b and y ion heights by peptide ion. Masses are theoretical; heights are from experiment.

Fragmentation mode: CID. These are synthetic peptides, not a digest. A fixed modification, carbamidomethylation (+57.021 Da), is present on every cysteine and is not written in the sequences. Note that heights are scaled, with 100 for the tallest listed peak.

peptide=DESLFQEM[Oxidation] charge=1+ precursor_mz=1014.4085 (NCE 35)
849.362 Th / 100 (b7)
570.223 Th / 50 (y4)
770.339 Th / 44 (y6)
720.320 Th / 41 (b6)
423.154 Th / 31 (y3)
899.382 Th / 23 (y7)
683.307 Th / 21 (y5)
592.261 Th / 14 (b5)
445.193 Th / 5 (b4)
295.096 Th / 2 (y2)

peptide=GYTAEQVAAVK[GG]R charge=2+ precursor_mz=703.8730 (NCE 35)
658.399 Th / 100 (y5)
587.362 Th / 58 (y4)
417.257 Th / 48 (y2)
516.325 Th / 41 (y3)
757.468 Th / 41 (y6)
885.526 Th / 33 (y7)
749.346 Th / 24 (b7)
990.489 Th / 21 (b10)
593.831 Th / 20 (y10²⁺)
1014.569 Th / 20 (y8)
820.384 Th / 18 (b8)
891.421 Th / 17 (b9)
543.307 Th / 9 (y9²⁺)
650.278 Th / 8 (b6)
1232.627 Th / 8 (b11)
522.219 Th / 7 (b5)
1085.606 Th / 7 (y9)
322.140 Th / 5 (b3)
675.362 Th / 4 (y11²⁺)
393.177 Th / 3 (b4)
507.788 Th / 2 (y8²⁺)
1186.654 Th / 2 (y10)

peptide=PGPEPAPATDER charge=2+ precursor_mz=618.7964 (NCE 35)
856.416 Th / 100 (y8)
933.431 Th / 45 (b10)
304.162 Th / 43 (y2)
381.177 Th / 33 (b4)
541.759 Th / 28 (y10²⁺)
688.326 Th / 20 (y6)
570.270 Th / 17 (y11²⁺)
428.712 Th / 12 (y8²⁺)
549.267 Th / 8 (b6)
759.363 Th / 4 (y7)
344.667 Th / 3 (y6²⁺)
591.273 Th / 3 (y5)
175.119 Th / 2 (y1)
252.134 Th / 2 (b3)
419.188 Th / 2 (y3)
478.230 Th / 2 (b5)
520.236 Th / 2 (y4)
818.404 Th / 2 (b9)
985.458 Th / 2 (y9)
1062.474 Th / 2 (b11)
1139.533 Th / 2 (y11)
717.357 Th / 1 (b8)
1082.511 Th / 1 (y10)

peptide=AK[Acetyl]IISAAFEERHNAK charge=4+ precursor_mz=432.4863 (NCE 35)
515.757 Th / 100 (y8²⁺)
551.275 Th / 91 (y9²⁺)
551.793 Th / 63 (b10²⁺)
586.794 Th / 46 (y10²⁺)
420.231 Th / 41 (b11³⁺)
422.750 Th / 32 (b8²⁺)
630.310 Th / 31 (y11²⁺)
391.532 Th / 30 (y10³⁺)
344.174 Th / 25 (y8³⁺)
626.387 Th / 24 (b6)
468.318 Th / 21 (b4)
442.223 Th / 19 (y7²⁺)
355.234 Th / 17 (b3)
377.701 Th / 16 (y6²⁺)
242.150 Th / 14 (b2)
555.350 Th / 12 (b5)
495.932 Th / 11 (y13³⁺)
278.179 Th / 9 (b5²⁺)
313.180 Th / 9 (y5²⁺)
469.252 Th / 8 (y4)
458.237 Th / 7 (y12³⁺)
349.216 Th / 6 (b7²⁺)
697.424 Th / 6 (b7)
147.113 Th / 5 (y1)
295.151 Th / 4 (y7³⁺)
487.271 Th / 4 (b9²⁺)
527.611 Th / 4 (b14³⁺)
234.663 Th / 3 (b4²⁺)
698.373 Th / 3 (b12²⁺)
157.089 Th / 2 (y4³⁺)
235.130 Th / 2 (y4²⁺)
252.137 Th / 2 (y6³⁺)
332.193 Th / 2 (y3)
465.917 Th / 2 (b12³⁺)
625.353 Th / 2 (y5)
686.852 Th / 2 (y12²⁺)
218.150 Th / 1 (y2)
503.932 Th / 1 (b13³⁺)